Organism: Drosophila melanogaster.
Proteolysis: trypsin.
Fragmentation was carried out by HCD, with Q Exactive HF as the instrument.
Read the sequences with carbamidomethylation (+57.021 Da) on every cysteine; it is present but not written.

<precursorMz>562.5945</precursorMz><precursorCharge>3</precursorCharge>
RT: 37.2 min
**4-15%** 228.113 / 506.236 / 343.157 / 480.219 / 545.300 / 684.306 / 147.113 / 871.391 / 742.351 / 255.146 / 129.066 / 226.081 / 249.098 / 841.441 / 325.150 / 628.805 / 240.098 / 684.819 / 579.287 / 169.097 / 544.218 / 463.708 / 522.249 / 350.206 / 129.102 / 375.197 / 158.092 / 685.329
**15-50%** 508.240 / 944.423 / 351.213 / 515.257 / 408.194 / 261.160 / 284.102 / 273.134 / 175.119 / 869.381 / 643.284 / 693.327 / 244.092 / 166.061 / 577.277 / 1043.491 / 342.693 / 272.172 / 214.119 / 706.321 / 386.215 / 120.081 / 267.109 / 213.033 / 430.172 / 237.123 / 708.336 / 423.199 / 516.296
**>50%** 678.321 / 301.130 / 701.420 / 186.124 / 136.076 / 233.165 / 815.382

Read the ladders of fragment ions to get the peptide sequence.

Precursor m/z 562.5945 at 3+ works out to 1684.762 Da neutral mass.

y series, read from the C-terminus, starting from water plus a proton (19.018):
y1 175.119: +156.101 = R
y2 272.172: +97.053 = P
y3 386.215: +114.043 = N
y4 515.257: +129.042 = E
y5 678.321: +163.064 = Y
y6 815.382: +137.061 = H
y7 944.423: +129.041 = E
y8 1043.491: +99.068 = V
How far from the last y ion to MH+? 642.28 = a gap of unknown composition

b series, N-terminal residue first, counted from a proton (1.007):
b2 301.130: +300.123 = a gap that may be H + Y, or N + W (this step gives no order)
b3 430.172: +129.042 = E
b4 544.218: +114.046 = N
b5 643.284: +99.066 = V
b6 742.351: +99.067 = V
b7 871.391: +129.040 = E

These singly charged ions give only part of the sequence: <gap 300.123>ENVVEHYENPR.

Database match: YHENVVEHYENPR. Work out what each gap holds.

300.123 Da is YH, whose residues add up to 300.122.
Total: 1684.759 Da calculated, 1684.762 Da from the precursor.

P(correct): 99%
Assignments: imm Y at 136.076, y1-NH3 at 158.092, y1 at 175.119, NV-CO internal at 186.124, NV internal at 214.119, EN-H2O internal at 226.081, EN internal at 244.092, HE-H2O internal at 249.098, y2-NH3 at 255.146, HE internal at 267.109, y2 at 272.172, a2 at 273.134, b2 at 301.130, y3 at 386.215, y6^2 at 408.194, b3 at 430.172, y7-H2O^2 at 463.708, HENV internal at 480.219, y12^3 at 508.240, y4 at 515.257, y8^2 at 522.249, b4 at 544.218, y10^2 at 628.805, b5 at 643.284, y5 at 678.321, y11-NH3^2 at 684.819, y11^2 at 693.327, b6 at 742.351, y6 at 815.382, b7 at 871.391, y7 at 944.423, y8 at 1043.491